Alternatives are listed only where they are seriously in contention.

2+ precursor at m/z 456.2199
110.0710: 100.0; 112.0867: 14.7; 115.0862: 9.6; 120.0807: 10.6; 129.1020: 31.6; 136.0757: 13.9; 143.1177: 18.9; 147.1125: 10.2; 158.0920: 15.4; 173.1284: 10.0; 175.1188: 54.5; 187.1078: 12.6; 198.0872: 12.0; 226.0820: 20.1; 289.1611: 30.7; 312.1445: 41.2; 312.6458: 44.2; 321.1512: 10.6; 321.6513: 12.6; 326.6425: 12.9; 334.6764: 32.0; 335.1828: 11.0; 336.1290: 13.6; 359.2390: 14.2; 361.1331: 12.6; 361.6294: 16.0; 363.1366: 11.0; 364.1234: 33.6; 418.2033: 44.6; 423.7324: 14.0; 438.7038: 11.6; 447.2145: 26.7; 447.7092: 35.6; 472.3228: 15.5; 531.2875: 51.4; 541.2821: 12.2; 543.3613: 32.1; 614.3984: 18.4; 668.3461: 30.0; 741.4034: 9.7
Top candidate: QDHIENR, confident, 99%
Calculated monoisotopic mass: 910.4257 Da; Precursor error: -0.5 ppm; Explained intensity: 58%; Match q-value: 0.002; Neutral mass: 910.425 Da; Order taken from the database: Q1-D2
Annotation: {"110.0710": "imm(H)", "112.0867": "imm(R-NH3)", "158.0920": "y1-NH3", "175.1188": "y1", "226.0820": "b2-H2O", "289.1611": "y2", "312.1445": "b5(2+)", "334.6764": "y5(2+)", "363.1366": "b3-H2O", "364.1234": "b3-NH3", "418.2033": "y3", "447.2145": "parent-H2O(2+)", "447.7092": "parent-NH3(2+)", "531.2875": "y4", "668.3461": "y5"}

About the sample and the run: Recorded for this sample: organism: human gut metagenome; material: feces (ex vivo cultured gut microbiota). Proteins were proteolysed with trypsin. Instrument: Orbitrap Exploris 480; fragmentation: HCD.